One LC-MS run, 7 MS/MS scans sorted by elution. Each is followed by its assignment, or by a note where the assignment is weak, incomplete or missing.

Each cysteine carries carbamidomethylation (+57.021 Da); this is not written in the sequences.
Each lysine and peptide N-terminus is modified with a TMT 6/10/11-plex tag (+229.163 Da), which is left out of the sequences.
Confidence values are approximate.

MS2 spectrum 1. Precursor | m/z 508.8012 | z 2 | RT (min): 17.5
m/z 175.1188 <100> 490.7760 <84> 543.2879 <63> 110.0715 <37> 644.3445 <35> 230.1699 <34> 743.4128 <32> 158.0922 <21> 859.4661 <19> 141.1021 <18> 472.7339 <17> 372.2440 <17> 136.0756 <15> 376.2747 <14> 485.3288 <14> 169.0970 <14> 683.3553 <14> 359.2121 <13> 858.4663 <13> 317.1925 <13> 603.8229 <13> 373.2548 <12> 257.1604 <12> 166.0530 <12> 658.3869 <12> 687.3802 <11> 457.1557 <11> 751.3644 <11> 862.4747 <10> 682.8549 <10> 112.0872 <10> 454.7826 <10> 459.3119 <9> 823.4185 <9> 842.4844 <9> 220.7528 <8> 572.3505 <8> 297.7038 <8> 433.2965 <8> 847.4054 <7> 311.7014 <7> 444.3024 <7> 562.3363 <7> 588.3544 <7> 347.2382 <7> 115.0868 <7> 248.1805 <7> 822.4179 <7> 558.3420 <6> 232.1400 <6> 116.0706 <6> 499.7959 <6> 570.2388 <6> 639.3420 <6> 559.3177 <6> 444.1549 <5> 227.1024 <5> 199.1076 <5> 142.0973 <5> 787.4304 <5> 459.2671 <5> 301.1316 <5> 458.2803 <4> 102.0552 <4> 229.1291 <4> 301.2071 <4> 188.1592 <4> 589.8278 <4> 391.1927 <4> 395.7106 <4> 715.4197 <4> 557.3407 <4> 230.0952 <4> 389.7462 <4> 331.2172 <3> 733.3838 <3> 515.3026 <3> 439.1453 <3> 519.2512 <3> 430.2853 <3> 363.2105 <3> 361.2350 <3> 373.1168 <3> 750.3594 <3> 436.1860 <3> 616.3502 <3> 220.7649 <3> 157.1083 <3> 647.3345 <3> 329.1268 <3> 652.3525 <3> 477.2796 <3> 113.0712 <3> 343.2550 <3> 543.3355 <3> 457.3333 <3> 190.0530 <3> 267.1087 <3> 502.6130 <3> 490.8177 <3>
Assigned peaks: 102.0552 [E immonium], 112.0872 [R-NH3 immonium], 157.1083 [y1-H2O], 158.0922 [y1-NH3], 175.1188 [y1], 230.1699 [cleaved tag], 257.1604 [y2-NH3], 331.2172 [a1], 359.2121 [b1], 373.2548 [y3], 430.2853 [a2], 458.2803 [b2], 499.7959 [prec-H2O 2+], 515.3026 [b3], 559.3177 [y5], 616.3502 [a4], 644.3445 [b4], 658.3869 [y6], 715.4197 [a5], 743.4128 [b5], 842.4844 [b6]
Top candidate: EVGEVVR
Reliability: likely

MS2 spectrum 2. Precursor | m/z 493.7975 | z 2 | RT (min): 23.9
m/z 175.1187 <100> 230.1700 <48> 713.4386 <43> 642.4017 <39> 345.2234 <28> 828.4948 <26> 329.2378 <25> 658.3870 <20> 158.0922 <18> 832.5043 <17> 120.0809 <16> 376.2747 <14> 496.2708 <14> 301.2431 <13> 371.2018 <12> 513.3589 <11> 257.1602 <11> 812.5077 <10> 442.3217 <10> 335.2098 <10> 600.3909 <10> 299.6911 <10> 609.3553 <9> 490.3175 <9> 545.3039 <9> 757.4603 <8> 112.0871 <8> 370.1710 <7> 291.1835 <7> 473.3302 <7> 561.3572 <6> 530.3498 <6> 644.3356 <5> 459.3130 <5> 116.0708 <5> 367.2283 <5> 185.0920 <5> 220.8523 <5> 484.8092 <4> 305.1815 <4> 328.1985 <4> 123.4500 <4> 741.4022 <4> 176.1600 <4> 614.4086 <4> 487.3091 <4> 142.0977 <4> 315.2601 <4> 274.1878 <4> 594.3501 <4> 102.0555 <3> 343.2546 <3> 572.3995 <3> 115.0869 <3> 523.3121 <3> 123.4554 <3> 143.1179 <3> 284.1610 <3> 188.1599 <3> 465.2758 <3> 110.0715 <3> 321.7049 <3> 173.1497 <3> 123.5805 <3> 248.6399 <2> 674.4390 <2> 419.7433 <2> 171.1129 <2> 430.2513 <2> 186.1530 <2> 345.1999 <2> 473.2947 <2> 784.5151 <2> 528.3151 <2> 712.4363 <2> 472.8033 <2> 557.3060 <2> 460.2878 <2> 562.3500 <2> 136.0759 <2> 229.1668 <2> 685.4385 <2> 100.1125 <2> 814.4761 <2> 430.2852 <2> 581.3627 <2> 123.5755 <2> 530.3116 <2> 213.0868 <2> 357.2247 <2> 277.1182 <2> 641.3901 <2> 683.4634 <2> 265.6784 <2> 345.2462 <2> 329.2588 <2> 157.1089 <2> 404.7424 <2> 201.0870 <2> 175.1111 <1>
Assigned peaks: 112.0871 [R-NH3 immonium], 157.1089 [y1-H2O], 158.0922 [y1-NH3], 175.1187 [y1], 230.1700 [cleaved tag], 315.2601 [a1], 343.2546 [b1], 370.1710 [y3-NH3], 430.2852 [b2], 459.3130 [a3], 487.3091 [b3], 557.3060 [y5], 572.3995 [a4], 600.3909 [b4], 644.3356 [y6]
Top candidate: ISGLPDR
Reliability: likely
Another precursor seems to contribute: VIAEAVR (2+), giving 274.1878 [y2], 345.2234 [y3], 442.3217 [b2], 513.3589 [b3], 545.3039 [y5], 642.4017 [b4], 658.3870 [y6], 713.4386 [b5], 812.5077 [b6]

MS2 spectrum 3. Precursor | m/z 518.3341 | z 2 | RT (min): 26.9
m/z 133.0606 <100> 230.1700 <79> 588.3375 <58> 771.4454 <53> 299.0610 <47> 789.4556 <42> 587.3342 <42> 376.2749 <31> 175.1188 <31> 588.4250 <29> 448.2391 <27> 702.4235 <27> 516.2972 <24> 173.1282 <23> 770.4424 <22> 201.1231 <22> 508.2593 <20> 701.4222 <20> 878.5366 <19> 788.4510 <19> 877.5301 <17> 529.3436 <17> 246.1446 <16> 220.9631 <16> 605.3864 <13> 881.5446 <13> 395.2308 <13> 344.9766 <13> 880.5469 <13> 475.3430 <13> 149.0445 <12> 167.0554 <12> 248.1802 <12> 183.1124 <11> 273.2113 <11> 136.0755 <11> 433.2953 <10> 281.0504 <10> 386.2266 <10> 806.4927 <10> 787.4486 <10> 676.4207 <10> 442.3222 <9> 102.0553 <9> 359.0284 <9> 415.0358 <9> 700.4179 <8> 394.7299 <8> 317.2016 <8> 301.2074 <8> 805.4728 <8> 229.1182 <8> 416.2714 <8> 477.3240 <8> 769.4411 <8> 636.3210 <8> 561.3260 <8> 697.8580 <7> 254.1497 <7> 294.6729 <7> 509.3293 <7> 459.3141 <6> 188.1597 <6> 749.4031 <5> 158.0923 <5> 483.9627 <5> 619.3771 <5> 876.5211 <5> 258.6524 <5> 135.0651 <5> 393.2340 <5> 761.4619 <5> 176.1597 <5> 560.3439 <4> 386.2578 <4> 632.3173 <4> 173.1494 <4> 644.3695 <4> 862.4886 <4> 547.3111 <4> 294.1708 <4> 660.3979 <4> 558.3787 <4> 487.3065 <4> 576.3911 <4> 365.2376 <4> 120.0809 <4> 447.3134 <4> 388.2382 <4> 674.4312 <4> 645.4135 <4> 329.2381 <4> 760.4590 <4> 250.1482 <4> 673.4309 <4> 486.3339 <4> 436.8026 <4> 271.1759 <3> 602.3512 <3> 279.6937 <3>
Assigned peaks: none
Top candidate: no confident match

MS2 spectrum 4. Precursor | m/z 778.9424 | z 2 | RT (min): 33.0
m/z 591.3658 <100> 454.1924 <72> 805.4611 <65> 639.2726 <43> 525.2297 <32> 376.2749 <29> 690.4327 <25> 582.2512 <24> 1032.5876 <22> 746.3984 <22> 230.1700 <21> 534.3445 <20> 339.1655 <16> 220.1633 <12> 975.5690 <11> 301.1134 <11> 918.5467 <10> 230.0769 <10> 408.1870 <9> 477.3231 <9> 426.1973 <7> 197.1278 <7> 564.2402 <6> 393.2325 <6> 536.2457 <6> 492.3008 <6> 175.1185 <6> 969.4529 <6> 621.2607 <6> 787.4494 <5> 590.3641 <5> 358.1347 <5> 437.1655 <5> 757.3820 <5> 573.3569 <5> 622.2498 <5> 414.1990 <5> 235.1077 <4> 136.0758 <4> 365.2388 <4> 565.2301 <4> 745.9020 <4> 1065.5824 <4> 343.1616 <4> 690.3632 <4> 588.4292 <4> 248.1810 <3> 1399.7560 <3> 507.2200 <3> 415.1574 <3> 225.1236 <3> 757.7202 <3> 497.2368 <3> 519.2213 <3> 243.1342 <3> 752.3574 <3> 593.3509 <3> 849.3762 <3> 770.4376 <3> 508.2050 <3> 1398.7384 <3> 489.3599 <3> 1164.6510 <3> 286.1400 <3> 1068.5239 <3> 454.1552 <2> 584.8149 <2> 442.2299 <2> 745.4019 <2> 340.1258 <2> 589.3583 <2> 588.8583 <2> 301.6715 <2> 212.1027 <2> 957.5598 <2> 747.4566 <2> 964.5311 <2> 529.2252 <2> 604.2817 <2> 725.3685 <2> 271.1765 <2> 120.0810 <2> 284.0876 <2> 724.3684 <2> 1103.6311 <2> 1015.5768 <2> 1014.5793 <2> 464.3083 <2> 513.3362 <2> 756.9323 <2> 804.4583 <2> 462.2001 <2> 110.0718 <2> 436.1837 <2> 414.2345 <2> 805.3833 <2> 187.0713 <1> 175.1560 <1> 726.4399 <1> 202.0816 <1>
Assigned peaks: none
Top candidate: no peptide assigned

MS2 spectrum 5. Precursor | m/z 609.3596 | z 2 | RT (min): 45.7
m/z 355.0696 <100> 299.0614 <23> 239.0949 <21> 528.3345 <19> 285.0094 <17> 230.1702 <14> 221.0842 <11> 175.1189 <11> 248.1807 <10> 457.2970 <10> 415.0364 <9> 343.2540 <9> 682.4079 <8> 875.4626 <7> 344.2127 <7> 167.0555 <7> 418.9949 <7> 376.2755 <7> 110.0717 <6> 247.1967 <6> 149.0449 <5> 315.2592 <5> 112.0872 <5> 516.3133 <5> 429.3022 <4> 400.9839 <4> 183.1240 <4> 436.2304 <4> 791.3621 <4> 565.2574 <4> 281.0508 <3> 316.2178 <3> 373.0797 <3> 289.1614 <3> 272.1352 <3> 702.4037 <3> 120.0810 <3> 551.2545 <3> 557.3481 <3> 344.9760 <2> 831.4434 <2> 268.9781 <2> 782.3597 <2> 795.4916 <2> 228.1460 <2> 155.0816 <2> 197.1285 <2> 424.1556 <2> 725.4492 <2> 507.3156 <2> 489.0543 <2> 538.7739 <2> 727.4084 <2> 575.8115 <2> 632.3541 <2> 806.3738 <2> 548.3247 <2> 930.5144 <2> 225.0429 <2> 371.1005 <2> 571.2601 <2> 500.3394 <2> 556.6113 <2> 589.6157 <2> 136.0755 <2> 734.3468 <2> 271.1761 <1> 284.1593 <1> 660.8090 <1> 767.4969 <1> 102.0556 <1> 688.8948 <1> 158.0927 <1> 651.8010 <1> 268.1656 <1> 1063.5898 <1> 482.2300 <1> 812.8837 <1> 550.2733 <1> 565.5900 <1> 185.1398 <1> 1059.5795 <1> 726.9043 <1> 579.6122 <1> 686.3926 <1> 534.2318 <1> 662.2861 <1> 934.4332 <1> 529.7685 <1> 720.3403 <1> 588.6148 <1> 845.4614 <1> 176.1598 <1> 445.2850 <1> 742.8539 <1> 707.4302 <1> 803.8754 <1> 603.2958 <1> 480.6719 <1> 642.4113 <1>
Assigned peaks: 102.0556 [E immonium], 112.0872 [R-NH3 immonium], 120.0810 [F immonium], 158.0927 [y1-NH3], 175.1189 [y1], 230.1702 [cleaved tag], 271.1761 [y2-NH3], 315.2592 [a1], 343.2540 [b1], 516.3133 [y4], 702.4037 [b4], 831.4434 [b5], 875.4626 [y7], 930.5144 [b6]
Top candidate: LPFDEVIR
Reliability: toss-up

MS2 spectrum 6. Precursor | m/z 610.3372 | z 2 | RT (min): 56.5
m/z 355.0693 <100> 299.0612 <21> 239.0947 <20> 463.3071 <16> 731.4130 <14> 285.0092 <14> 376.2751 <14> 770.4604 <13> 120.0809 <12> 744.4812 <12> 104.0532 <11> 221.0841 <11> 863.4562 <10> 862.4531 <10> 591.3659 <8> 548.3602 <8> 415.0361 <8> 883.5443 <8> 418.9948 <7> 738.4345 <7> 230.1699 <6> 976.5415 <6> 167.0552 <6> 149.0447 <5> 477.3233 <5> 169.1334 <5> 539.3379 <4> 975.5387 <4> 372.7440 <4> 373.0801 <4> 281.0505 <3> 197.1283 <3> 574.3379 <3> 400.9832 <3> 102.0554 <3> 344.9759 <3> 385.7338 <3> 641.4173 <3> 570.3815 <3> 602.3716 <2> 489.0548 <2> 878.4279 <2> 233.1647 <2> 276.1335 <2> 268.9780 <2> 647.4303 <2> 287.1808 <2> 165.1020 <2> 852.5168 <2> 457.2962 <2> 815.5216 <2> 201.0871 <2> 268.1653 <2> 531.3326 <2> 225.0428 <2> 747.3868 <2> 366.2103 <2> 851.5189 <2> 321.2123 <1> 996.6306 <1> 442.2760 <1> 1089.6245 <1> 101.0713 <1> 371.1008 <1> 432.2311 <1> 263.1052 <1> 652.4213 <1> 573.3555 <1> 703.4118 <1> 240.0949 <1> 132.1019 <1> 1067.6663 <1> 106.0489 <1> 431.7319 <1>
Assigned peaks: none
Top candidate: no confident match
Part of the spectrum fits: TSLAEMLLFQSK (3+), giving 376.2751 [y1], 463.3071 [y2], 531.3326 [b3], 591.3659 [y3], 602.3716 [b4], 731.4130 [b5], 738.4345 [y4], 851.5189 [y5], 862.4531 [b6], 975.5387 [b7]

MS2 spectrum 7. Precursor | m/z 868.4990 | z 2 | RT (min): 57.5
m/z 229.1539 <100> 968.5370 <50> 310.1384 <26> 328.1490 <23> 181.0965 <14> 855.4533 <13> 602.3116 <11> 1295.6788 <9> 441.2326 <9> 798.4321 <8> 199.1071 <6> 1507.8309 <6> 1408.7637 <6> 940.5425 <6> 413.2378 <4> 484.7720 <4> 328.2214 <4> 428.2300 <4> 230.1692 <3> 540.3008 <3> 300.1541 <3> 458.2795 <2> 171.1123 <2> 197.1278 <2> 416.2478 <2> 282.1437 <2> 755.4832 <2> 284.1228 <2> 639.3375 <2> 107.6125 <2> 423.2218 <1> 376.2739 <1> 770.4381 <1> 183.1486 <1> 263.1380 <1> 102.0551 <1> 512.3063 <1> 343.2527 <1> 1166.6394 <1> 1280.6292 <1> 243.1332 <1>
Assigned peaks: none
Top candidate: unknown

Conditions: Taxonomy: Oceanidesulfovibrio marinus. Experimental condition: run type: fraction series; strain: CS1; material: cells. The protease here was trypsin. Fragmentation: HCD; instrument: Q Exactive Plus.